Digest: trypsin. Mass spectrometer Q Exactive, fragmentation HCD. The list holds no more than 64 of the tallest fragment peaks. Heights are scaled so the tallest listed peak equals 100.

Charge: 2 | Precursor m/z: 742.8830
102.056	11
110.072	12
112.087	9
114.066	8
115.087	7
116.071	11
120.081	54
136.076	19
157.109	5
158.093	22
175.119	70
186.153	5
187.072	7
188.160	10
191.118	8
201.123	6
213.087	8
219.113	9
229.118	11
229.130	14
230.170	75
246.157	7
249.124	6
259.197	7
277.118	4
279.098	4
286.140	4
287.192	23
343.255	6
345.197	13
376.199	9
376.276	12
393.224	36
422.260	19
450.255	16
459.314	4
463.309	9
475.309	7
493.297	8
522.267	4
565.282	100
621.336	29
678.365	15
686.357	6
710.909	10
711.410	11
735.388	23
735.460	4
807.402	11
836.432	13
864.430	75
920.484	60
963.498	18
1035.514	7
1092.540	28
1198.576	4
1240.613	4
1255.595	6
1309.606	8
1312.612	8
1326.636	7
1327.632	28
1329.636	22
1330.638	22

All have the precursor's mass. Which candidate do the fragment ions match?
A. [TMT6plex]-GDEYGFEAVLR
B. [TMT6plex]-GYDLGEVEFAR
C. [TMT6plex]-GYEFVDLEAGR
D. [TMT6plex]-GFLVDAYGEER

Which one? B, [TMT6plex]-GYDLGEVEFAR. The b and y ion matches total 3 for A, 17 for B, 5 for C and 3 for D.

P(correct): 99%
Fragment matches:
y1	175.12
y2	246.16
y3	393.22
y4	522.27
y5	621.34
y7	807.40
y8	920.48
y9	1035.51
y10	1198.58
b1	287.19
b2	450.26
b3	565.28
b4	678.37
b5	735.39
b6	864.43
b7	963.50
b8	1092.54
y1-18	157.11
y1-17	158.09
y2-17	229.13
y3-17	376.20
a1	259.20
a2	422.26
a6	836.43
int GE	187.07
int FA-28	191.12
int DL-28	201.12
int FA	219.11
int DL	229.12
int EF-28	249.12
int EF	277.12
int YD	279.10
int DLG	286.14
E immonium	102.06
R-17 immonium	112.09
F immonium	120.08
Y immonium	136.08
cleaved tag	230.17